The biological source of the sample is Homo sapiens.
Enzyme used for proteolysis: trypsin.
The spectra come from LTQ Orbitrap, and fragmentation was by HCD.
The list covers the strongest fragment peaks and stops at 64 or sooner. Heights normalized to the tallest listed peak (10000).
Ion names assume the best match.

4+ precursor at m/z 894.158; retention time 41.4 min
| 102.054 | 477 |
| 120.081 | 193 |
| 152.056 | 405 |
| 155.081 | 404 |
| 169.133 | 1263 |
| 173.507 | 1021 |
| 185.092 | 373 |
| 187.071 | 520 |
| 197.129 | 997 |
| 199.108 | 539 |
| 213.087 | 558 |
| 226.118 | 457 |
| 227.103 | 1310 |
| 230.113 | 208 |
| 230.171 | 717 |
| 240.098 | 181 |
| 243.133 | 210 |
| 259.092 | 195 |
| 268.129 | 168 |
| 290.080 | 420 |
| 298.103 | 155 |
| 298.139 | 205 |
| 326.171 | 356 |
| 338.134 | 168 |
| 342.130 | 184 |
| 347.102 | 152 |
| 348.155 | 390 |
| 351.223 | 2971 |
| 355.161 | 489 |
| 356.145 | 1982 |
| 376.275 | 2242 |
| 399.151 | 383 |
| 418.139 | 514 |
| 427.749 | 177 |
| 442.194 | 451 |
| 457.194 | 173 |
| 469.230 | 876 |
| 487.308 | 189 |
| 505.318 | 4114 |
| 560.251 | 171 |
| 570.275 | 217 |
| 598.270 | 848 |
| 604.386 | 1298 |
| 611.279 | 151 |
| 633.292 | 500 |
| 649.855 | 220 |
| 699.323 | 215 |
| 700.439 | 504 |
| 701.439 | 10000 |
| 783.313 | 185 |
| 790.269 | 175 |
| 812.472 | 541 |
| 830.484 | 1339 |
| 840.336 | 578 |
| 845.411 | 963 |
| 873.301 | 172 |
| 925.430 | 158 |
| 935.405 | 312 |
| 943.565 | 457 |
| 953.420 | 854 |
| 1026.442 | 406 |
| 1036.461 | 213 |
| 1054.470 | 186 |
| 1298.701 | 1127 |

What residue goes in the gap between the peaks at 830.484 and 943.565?
A difference of 113.081 is observed; it matches leucine or isoleucine (L/I), residue mass 113.084.

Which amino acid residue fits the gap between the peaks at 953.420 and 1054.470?
The peaks are 101.050 apart, matching threonine (T) with residue mass 101.048.

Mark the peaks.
[(376.28, "y1+ +K[+229.1629]"), (505.32, "y2+ +E"), (604.39, "y3+ +V"), (701.44, "y4+ +P"), (351.22, "y4++"), (830.48, "y5+ +E"), (943.57, "y6+ +L"), (1298.70, "y9+ +PEE"), (649.86, "y9++"), (155.08, "b2+ +GP"), (226.12, "b3+ +A"), (355.16, "b4+ +E"), (442.19, "b5+ +S"), (783.31, "b8+ +PDE"), (840.34, "b9+ +G"), (953.42, "b10+ +I"), (1054.47, "b11+ +T"), (487.31, "y2-H2O+"), (812.47, "y5-H2O+"), (935.41, "b10-H2O+"), (1036.46, "b11-H2O+"), (925.43, "a10+"), (169.13, "int PV-CO"), (185.09, "int SP"), (187.07, "int EG"), (197.13, "int PV"), (199.11, "int TP"), (213.09, "int PD"), (227.10, "int PE"), (230.11, "int QT"), (243.13, "int EL"), (259.09, "int EE"), (290.08, "int EC[+57.0215]"), (298.14, "int PAE"), (326.17, "int EPV"), (338.13, "int PEE-H2O"), (342.13, "int PDE"), (347.10, "int GEC[+57.0215]"), (356.15, "int PEE"), (399.15, "int PDEG"), (418.14, "int C[+57.0215]EQ"), (457.19, "int TPEE"), (469.23, "int PEEL"), (598.27, "int PEELE"), (102.05, "imm(E)"), (230.17, "whole tag")]

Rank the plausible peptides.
{"GPAESPDEGITTTEGEGEC[+57.0215]EQTPEELEPVEK[+229.1629]": "99%"}

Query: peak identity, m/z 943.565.
Ion y6+ is the peak at m/z 943.565: the last 6 residues (LEPVEK), charge 1+.